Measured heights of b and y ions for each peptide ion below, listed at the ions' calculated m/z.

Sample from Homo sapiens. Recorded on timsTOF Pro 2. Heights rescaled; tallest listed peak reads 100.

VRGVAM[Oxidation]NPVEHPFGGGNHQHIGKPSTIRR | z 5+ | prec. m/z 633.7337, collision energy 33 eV
[
(331.220 8) <y2>
(365.222 22) <y6(2+)>
(429.269 42) <y7(2+)>
(457.780 99) <y8(2+)>
(483.304 38) <b5>
(514.322 48) <y9(2+)>
(545.352 48) <y4>
(582.852 31) <y10(2+)>
(630.339 67) <b6>
(632.384 47) <y5>
(646.881 100) <y11(2+)>
(652.332 32) <b12(2+)>
(729.437 48) <y6>
(857.532 20) <y7>
(857.964 12) <y16(2+)>
(914.553 59) <y8>
(931.498 40) <y17(2+)>
(1162.610 41) <y21(2+)>
]

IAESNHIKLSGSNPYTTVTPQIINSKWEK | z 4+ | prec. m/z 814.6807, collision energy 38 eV
[
(314.171 32) <b3>
(396.206 22) <y6(2+)>
(401.203 10) <b4>
(447.246 42) <b8(2+)>
(452.748 82) <y7(2+)>
(462.235 54) <y3>
(503.788 32) <b9(2+)>
(509.290 46) <y8(2+)>
(515.246 23) <b5>
(547.304 37) <b10(2+)>
(573.319 68) <y9(2+)>
(575.814 59) <b11(2+)>
(590.330 23) <y4>
(619.330 81) <b12(2+)>
(621.846 100) <y10(2+)>
(652.305 52) <b6>
(672.370 28) <y11(2+)>
(676.352 76) <b13(2+)>
(677.362 62) <y5>
(721.904 11) <y12(2+)>
(724.878 57) <b14(2+)>
(765.389 42) <b7>
(791.405 19) <y6>
(822.951 51) <y14(2+)>
(904.483 67) <y15(2+)>
(904.489 41) <y7>
(907.458 63) <b17(2+)>
(953.009 24) <y16(2+)>
(956.992 10) <b18(2+)>
(1006.568 10) <b9>
(1007.516 95) <b19(2+)>
(1017.573 55) <y8>
(1053.547 12) <y18(2+)>
(1145.631 36) <y9>
(1182.116 35) <y21(2+)>
(1237.654 11) <b12>
(1242.684 58) <y10>
(1333.693 9) <b25(2+)>
(1343.732 24) <y11>
(1351.696 52) <b13>
(1442.800 11) <y12>
(1543.848 12) <y13>
]

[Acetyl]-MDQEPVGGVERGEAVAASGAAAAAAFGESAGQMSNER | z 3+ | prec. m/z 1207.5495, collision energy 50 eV
[
(304.162 77) <y2>
(505.237 25) <y4>
(546.186 100) <b4>
(636.277 30) <y5>
(742.308 22) <b6>
(764.336 10) <y6>
(821.357 33) <y7>
(834.376 61) <y17(2+)>
(869.907 65) <b17(2+)>
(913.423 56) <b18(2+)>
(955.419 13) <b9>
(977.452 11) <b20(2+)>
(979.426 55) <y9>
(1012.958 13) <y22(2+)>
(1012.971 10) <b21(2+)>
(1084.008 10) <b23(2+)>
(1155.045 10) <b25(2+)>
(1165.490 12) <y11>
(1240.563 58) <b11>
(1312.559 23) <y12>
(1383.596 10) <y13>
(1454.633 12) <y14>
(1497.664 53) <b14>
(1525.670 48) <y15>
(1558.706 44) <b33(2+)>
(1596.732 49) <b15>
]

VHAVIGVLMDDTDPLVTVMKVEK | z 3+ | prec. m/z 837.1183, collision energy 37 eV
[
(237.135 59) <b2>
(308.172 53) <b3>
(338.711 63) <b7(2+)>
(407.240 54) <b4>
(467.276 18) <y8(2+)>
(503.319 26) <y4>
(520.324 52) <b5>
(572.344 100) <y10(2+)>
(575.800 9) <b11(2+)>
(577.346 37) <b6>
(626.324 48) <b12(2+)>
(629.857 8) <y11(2+)>
(634.359 19) <y5>
(676.414 80) <b7>
(680.381 9) <y12(2+)>
(683.837 38) <b13(2+)>
(732.364 34) <b14(2+)>
(733.428 45) <y6>
(737.895 54) <y13(2+)>
(789.498 29) <b8>
(795.408 39) <y14(2+)>
(834.475 9) <y7>
(838.440 8) <b16(2+)>
(917.470 9) <y16(2+)>
(933.544 36) <y8>
(967.005 16) <y17(2+)>
(995.515 32) <y18(2+)>
(1004.018 21) <b19(2+)>
(1035.566 8) <b10>
(1046.628 8) <y9>
(1052.057 28) <y19(2+)>
(1101.592 24) <y20(2+)>
(1137.110 38) <y21(2+)>
(1143.681 38) <y10>
(1150.593 35) <b11>
(1258.708 45) <y11>
(1359.755 33) <y12>
(1366.667 19) <b13>
(1474.782 8) <y13>
(1589.809 9) <y14>
(1675.872 16) <b16>
]